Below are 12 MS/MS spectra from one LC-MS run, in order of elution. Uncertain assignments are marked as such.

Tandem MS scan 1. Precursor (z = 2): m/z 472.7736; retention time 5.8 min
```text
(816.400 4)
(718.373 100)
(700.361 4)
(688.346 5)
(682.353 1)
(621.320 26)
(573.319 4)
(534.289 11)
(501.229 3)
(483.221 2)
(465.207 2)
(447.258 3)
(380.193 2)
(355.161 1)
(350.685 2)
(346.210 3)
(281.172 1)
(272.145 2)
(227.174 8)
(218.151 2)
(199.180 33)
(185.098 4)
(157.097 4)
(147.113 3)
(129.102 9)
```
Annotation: 147.113: y1 +K | 218.151: y2 +A | 346.210: y4 +GA | 447.258: y5 +T | 534.289: y6 +S | 621.320: y7 +S | 718.373: y8 +P | 227.174: b2 +II | 129.102: y1-H2O | 700.361: y8-H2O | 350.685: y8-H2O 2+ | 199.180: a2 | 501.229: internal PSSTGA
Top candidate: IIPSSTGAAK (0.99)

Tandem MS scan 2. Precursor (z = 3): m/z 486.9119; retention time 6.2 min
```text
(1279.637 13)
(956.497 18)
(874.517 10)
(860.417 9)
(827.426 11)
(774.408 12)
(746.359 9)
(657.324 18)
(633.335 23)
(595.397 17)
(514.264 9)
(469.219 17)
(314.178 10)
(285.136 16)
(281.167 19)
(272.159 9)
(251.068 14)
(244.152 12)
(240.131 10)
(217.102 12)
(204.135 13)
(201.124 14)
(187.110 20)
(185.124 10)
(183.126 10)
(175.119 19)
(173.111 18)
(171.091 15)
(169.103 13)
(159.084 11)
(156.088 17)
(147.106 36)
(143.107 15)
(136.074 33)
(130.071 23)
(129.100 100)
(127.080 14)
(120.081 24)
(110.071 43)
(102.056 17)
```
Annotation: 514.264: y4 | 314.178: y5 2+ +I | 774.408: y6 +F | 240.131: b2-H2O | 102.056: a1 | 110.071: imm. H | 120.081: imm. F
Top candidate: EKGGDPTFIHTEK (0.75)

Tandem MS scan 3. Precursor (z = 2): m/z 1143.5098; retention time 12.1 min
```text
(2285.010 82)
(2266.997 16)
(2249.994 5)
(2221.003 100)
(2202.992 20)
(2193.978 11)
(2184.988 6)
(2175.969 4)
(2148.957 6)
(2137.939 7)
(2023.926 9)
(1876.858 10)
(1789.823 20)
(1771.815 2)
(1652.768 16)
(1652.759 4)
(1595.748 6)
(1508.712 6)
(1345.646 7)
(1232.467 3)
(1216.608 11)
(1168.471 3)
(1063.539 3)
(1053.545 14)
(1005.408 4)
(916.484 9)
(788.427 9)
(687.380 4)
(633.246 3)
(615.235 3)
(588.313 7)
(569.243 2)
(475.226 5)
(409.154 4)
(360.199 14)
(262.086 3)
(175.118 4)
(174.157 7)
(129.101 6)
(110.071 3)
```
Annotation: 175.118: y1 +R | 360.199: y3 +NA | 475.226: y4 +D | 588.313: y5 +L | 687.380: y6 +V | 788.427: y7 +T | 916.484: y8 +Q | 1053.545: y9 +H | 1216.608: y10 +Y | 1345.646: y11 +E | 1508.712: y12 +Y | 1595.748: y13 +S | 1652.768: y14 +G | 1789.823: y15 +H | 1876.858: y16 +S | 2023.926: y17 +F | 262.086: b2 +M(+15.99)N | 409.154: b3 +F | 633.246: b5 +SH | 1232.467: b10 | 1771.815: y15-H2O | 569.243: b5-CH4SO | 615.235: b5-H2O | 1005.408: b9-CH4SO | 1168.471: b10-CH4SO | 2285.010: p | 110.071: imm. H
Top candidate: M(+15.99)NFSHGSYEYHQTVLDNAR at M+1 (0.99)

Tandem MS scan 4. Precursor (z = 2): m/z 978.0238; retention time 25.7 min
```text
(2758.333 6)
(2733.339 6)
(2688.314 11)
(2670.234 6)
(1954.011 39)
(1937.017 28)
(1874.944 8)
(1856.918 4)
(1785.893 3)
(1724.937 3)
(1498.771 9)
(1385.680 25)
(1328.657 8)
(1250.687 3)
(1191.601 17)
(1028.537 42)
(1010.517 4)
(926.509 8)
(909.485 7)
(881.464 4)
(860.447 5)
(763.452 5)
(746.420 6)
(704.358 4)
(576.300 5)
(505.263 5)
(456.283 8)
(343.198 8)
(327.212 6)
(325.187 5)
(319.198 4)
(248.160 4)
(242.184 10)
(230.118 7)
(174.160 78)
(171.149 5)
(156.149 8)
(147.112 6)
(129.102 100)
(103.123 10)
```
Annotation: 147.112: y1 +K | 248.160: y2 +T | 319.198: y3 +A | 505.263: y5 +GE | 576.300: y6 +A | 704.358: y7 +Q | 860.447: y9 +GV | 1028.537: y11 +PA | 1191.601: y12 +Y | 1328.657: y13 +H | 1385.680: y14 +G | 1498.771: y15 +I | 1724.937: y17 +IL | 343.198: b3 +QTI | 456.283: b4 +L | 763.452: b7 +IGH | 926.509: b8 +Y | 1250.687: b12 | 129.102: y1-H2O | 1010.517: y11-H2O | 325.187: b3-H2O | 746.420: b7-NH3 | 909.485: b8-NH3
Top candidate: QTILIGHYPAGVQAGEATK at M+1 (0.99)

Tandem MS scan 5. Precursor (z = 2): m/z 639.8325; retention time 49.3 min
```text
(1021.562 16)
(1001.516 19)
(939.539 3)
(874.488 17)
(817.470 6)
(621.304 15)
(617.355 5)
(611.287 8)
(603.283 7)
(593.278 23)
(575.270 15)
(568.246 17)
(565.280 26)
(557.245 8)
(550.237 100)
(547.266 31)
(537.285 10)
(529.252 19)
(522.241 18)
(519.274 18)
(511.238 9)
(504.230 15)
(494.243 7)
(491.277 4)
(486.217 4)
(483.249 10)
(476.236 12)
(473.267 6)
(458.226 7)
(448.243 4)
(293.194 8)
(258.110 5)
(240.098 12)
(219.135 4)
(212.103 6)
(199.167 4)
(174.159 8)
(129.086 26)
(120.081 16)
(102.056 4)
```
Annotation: 617.355: y5 | 817.470: y7 +SL | 874.488: y8 +G | 1021.562: y9 +F | 258.110: b2 +EQ | 240.098: b2-H2O | 102.056: a1 | 120.081: imm. F
Top candidate: EQFGSLDELIK (0.90)

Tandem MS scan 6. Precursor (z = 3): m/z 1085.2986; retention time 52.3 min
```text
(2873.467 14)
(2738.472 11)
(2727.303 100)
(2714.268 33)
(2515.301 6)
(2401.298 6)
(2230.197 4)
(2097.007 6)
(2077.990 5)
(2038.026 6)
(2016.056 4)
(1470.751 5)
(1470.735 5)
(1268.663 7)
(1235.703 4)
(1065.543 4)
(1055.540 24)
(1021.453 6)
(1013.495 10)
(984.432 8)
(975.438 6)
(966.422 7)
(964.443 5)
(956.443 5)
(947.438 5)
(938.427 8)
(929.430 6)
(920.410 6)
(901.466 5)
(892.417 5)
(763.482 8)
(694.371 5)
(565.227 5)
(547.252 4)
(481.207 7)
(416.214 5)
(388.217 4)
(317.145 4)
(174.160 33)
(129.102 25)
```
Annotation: 129.102: y1-H2O
Top candidate: IIFSYLKLSKQETNADSFIPILILVIFK (0.30) or VNGSPITLVEPEILRFKVYEPLLLVGLDK at M+2 (0.10)

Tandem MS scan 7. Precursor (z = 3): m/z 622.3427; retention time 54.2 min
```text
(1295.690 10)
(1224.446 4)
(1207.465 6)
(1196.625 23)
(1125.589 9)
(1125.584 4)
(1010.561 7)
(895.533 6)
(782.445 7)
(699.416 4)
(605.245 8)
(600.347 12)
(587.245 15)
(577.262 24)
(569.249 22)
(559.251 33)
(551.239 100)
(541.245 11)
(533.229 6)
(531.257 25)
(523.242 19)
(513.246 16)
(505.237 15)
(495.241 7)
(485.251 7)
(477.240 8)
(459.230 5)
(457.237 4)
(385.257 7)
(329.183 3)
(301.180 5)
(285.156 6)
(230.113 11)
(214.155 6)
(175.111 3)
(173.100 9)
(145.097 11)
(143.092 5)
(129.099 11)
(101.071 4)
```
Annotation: 385.257: y3 +PLR | 600.347: y5 +TN | 699.416: y6 +V | 782.445: y7 +T(-18.01) | 895.533: y8 +L | 1010.561: y9 +D | 1125.589: y10 +D | 1196.625: y11 +A | 1295.690: y12 +V | 230.113: b3 +TAG | 329.183: b4 +V | 457.237: b5 +Q | 145.097: a2 | 285.156: internal GVQ | 101.071: imm. Q
Top candidate: TAGVQIVADDLT(-18.01)VTNPLR (0.90)

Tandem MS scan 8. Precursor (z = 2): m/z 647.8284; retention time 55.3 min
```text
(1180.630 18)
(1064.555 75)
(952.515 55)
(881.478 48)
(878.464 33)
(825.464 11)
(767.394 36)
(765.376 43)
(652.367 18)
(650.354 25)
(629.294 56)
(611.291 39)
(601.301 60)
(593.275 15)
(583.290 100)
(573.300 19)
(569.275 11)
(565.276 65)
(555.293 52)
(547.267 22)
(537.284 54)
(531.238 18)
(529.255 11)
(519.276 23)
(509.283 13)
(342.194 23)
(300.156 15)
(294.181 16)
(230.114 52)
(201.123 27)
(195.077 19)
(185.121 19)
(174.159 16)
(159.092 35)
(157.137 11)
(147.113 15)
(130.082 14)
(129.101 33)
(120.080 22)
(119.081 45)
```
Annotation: 147.113: y1 +K | 650.354: y6 | 765.376: y7 +D | 878.464: y8 +L | 1064.555: y9 +W | 230.114: b2 +TQ | 129.101: y1-H2O | 300.156: internal ALD | 120.080: imm. F | 159.092: imm. W
Top candidate: TQWLDFGALDK at M+1 (0.99)

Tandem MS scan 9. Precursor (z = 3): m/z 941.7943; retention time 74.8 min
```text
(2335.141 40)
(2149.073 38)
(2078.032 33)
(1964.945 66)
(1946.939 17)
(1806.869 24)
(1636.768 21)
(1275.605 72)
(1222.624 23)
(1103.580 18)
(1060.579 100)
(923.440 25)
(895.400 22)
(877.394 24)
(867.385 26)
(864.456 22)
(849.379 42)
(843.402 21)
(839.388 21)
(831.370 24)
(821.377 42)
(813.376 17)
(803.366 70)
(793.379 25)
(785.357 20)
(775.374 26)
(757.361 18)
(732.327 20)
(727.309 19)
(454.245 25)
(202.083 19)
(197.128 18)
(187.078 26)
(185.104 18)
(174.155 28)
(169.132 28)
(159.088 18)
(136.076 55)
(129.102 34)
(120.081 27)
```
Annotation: 1636.768: y15 | 1806.869: y17 +GL | 1964.945: y19 +GT | 2078.032: y20 +I | 2149.073: y21 +A | 2335.141: y22 +W | 1946.939: b19 | 454.245: internal PVWA | 136.076: imm. Y
Top candidate: YEPVWAIGTGLAATSDDAQDIHHSIR (0.75)

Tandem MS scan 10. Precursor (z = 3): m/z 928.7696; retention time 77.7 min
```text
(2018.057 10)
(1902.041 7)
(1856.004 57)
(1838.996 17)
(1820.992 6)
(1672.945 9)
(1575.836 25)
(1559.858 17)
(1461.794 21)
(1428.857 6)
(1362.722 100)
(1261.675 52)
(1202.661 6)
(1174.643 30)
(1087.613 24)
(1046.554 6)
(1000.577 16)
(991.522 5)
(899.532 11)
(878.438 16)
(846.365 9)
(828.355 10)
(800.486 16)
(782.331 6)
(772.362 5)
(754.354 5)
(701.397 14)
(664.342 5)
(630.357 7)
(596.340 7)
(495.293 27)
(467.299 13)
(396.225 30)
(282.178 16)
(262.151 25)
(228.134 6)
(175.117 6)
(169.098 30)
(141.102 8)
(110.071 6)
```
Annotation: -
Top candidate: no peptide assigned

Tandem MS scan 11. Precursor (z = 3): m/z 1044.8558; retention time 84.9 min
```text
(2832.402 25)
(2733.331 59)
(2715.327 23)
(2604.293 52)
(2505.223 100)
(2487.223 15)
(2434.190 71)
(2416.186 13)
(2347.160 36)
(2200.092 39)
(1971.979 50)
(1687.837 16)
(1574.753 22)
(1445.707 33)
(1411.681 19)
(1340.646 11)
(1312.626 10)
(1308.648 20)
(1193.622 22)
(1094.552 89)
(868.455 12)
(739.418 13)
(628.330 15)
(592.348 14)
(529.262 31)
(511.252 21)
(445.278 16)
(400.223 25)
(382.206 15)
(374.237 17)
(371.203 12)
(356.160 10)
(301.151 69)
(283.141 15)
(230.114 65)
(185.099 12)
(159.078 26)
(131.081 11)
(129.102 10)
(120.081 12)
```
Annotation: 374.237: y3 +NLK | 445.278: y4 +A | 592.348: y5 +F | 739.418: y6 +F | 868.455: y7 +E | 1094.552: y9 +PE | 1193.622: y10 +V | 1308.648: y11 +D | 1574.753: y13 +EH | 1971.979: y17 | 2200.092: y19 +LN(+0.98) | 2347.160: y20 +F | 2434.190: y21 +S | 2505.223: y22 +A | 2604.293: y23 +V | 2733.331: y24 +E | 2832.402: y25 +V | 159.078: b2 +SA | 230.114: b3 +A | 301.151: b4 +A | 400.223: b5 +V | 529.262: b6 +E | 628.330: b7 +V | 1687.837: b17 | 129.102: y1-H2O | 2416.186: y21-H2O | 2487.223: y22-H2O | 2715.327: y24-H2O | 283.141: b4-H2O | 382.206: b5-H2O | 511.252: b6-H2O | 131.081: a2 | 120.081: imm. F
Top candidate: SAAAVEVASFLN(+0.98)GNIIEHDVPEEFFANLK (0.90)

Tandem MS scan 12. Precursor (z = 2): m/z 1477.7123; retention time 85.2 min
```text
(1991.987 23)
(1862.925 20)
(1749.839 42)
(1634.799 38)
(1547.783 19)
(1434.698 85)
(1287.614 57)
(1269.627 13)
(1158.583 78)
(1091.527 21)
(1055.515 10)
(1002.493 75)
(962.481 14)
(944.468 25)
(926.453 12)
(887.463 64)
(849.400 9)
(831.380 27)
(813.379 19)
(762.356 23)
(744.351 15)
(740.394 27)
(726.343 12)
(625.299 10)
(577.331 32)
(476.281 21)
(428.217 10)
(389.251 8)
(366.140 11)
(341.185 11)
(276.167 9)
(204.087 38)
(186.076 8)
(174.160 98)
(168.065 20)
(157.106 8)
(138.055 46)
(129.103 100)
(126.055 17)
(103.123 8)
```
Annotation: 276.167: y2 +TR | 389.251: y3 +I | 476.281: y4 +S | 577.331: y5 +T | 740.394: y6 +Y | 887.463: y7 +F | 1002.493: y8 +D | 1158.583: y10 +GV | 1287.614: y11 +E | 1434.698: y12 +F | 1547.783: y13 +L | 1634.799: y14 +S | 1749.839: y15 +D | 1862.925: y16 +I | 1991.987: y17 +E | 762.356: b8 | 849.400: b9 +S | 962.481: b10 +I | 1091.527: b11 +E | 1269.627: y11-H2O | 341.185: b4-H2O | 428.217: b5-H2O | 744.351: b8-H2O | 831.380: b9-H2O | 944.468: b10-H2O
Top candidate: ALSSSSQTSIEIDSLFEGVDFYTSITR at M+1 (0.90)

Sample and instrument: Proteolytic enzyme: trypsin.